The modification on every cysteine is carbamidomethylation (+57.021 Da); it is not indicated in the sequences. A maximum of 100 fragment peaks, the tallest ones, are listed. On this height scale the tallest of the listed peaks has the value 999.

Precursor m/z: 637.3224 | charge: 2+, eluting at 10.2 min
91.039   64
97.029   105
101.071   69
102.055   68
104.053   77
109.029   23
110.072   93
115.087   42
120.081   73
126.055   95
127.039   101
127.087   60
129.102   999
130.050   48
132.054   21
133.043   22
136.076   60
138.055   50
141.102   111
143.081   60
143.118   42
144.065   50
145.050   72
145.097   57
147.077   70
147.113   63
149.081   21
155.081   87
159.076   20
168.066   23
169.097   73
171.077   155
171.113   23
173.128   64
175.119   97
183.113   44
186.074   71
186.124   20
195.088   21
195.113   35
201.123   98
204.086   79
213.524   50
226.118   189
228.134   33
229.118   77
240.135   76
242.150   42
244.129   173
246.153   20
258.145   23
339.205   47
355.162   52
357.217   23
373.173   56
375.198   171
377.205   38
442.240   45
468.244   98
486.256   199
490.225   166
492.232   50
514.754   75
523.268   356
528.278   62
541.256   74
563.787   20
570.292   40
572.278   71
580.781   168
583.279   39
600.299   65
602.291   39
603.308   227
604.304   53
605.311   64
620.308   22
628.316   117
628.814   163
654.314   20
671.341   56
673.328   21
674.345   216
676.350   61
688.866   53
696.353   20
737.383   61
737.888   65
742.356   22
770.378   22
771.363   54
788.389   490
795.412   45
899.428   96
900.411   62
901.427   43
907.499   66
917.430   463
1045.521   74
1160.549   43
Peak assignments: 788.39 [y6]; 917.43 [y7]; 523.27 [y8++]; 674.35 [y5]; 486.26 [b4]; 580.78 [y9++]; 628.81 [precursor-NH3++]; 628.32 [precursor-H2O++]; 201.12 [a2]; 468.24 [b4-H2O]; 175.12 [y1]; 899.43 [y7-H2O]; 229.12 [b2]; 514.75 [y8-NH3++]; 1045.52 [y8]; 541.26 [b9-H2O++]; 572.28 [y9-NH3++]; 102.06 [Imm-E]; 600.30 [b5]; 900.41 [y7-NH3]; 771.36 [y6-NH3]; 339.21 [b3-H2O]; 1160.55 [y9]; 583.28 [b5-NH3]; 357.22 [b3]; 770.38 [y6-H2O]
Likeliest peptide: IDKENREVDR
Est. probability: 0.90
Elemental formula: C51H88N18O20
Theoretical neutral mass: 1272.6422 Da
Precursor error: -9.4 ppm
Share of listed intensity explained: 38%
Bond coverage: 6 of 9
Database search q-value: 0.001
Source protein: Ras-related protein Rab-18 (RAB18, Q9NP72)
Location: 124-133
Precursor neutral mass: 1272.630 Da

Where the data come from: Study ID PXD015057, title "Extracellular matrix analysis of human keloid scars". The biological material was derived from Homo sapiens. Sample details: material: dermis (de-epithelialized skin); extract: 0.5 M sodium chloride (loosely bound ECM fraction). Enzyme: trypsin. Instrument | Q Exactive.